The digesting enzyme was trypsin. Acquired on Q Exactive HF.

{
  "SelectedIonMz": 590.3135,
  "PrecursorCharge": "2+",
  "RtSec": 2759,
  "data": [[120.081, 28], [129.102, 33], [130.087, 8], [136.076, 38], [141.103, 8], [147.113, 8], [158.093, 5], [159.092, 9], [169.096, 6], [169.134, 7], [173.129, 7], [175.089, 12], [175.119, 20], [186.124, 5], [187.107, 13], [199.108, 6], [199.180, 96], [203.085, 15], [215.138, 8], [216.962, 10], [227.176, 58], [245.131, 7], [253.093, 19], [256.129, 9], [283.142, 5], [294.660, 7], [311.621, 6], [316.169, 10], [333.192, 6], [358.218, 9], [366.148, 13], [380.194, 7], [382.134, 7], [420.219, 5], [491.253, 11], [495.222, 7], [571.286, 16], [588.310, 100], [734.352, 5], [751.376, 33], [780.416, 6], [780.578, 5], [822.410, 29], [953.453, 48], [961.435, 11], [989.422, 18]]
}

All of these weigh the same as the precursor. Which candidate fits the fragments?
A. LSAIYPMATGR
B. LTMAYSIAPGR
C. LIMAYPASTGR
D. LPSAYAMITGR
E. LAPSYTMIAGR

Best fit: C
b and y ions matched: 2 for A, 2 for B, 11 for C, 3 for D and 1 for E.

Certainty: confident, 99%
Fragment annotation: 175.119 is y1; 333.192 is y3; 420.219 is y4; 491.253 is y5; 588.310 is y6; 294.660 is y6++; 751.376 is y7; 822.410 is y8; 953.453 is y9; 227.176 is b2; 358.218 is b3; 158.093 is y1-NH3; 571.286 is y6-NH3; 734.352 is y7-NH3; 199.180 is a2; 141.103 is internal-PA-CO; 169.096 is internal-PA; 175.089 is internal-MA-CO; 203.085 is internal-MA; 245.131 is internal-IM; 256.129 is internal-PAS; 316.169 is internal-IMA; 366.148 is internal-MAY; 136.076 is imm(Y)